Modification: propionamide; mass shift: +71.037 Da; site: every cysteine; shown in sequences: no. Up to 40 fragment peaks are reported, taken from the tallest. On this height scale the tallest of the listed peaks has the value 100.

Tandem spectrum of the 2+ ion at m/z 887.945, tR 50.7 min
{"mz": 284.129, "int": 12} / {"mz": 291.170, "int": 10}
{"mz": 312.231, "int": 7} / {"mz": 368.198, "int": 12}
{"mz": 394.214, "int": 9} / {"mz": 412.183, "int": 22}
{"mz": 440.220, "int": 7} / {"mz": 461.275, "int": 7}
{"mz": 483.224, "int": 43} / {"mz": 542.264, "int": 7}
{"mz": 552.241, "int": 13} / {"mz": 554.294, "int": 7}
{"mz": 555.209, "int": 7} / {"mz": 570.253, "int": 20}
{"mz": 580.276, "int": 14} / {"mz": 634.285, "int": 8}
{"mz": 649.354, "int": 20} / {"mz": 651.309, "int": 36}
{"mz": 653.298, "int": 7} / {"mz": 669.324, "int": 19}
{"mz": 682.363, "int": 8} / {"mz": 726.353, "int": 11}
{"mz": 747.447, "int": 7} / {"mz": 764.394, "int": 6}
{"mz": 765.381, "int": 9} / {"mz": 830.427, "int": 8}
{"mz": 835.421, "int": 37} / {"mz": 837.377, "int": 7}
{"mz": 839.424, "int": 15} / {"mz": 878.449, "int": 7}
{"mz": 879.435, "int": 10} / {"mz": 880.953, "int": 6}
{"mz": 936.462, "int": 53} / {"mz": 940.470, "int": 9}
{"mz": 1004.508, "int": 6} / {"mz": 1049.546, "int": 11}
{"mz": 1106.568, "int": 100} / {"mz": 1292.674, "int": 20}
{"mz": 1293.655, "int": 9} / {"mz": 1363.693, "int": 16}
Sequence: DPAQASVGLTADSTGLSGK - 99%
Mods: none
Molecular formula: C73H123N21O30
Explained intensity: 80%
Backbone bonds with an ion: 13 of 18
Source protein: Serine/threonine-protein kinase WNK2 (WNK2, Q9Y3S1)
Protein's organism: Homo sapiens
Precursor neutral mass: 1773.875 Da
Order not fixed by the main ion series: P2-A3, S13-T14, G15-L16, S17-K19
Identified fragments: {"b3": 284.129, "y3": 291.170, "b4": 412.183, "y5": 461.275, "b5": 483.224, "b6-H2O": 552.241, "internal PAQASV": 554.294, "b6": 570.253, "y7": 649.354, "b7-H2O": 651.309, "b7": 669.324, "y15++": 682.363, "b8": 726.353, "y8": 764.394, "y18++": 830.427, "y9": 835.421, "b9": 839.424, "precursor-NH3++": 879.435, "y10": 936.462, "b10": 940.470, "y11": 1049.546, "y12": 1106.568, "y14": 1292.674, "y15": 1363.693}

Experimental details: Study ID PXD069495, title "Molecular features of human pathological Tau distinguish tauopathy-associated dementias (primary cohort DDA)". The sample is from Homo sapiens. Conditions of this sample: material: cerebral cortex; clinical group: chronic traumatic encephalopathy; extract: sarkosyl-insoluble fraction. The protease here was trypsin. Instrument = timsTOF Pro.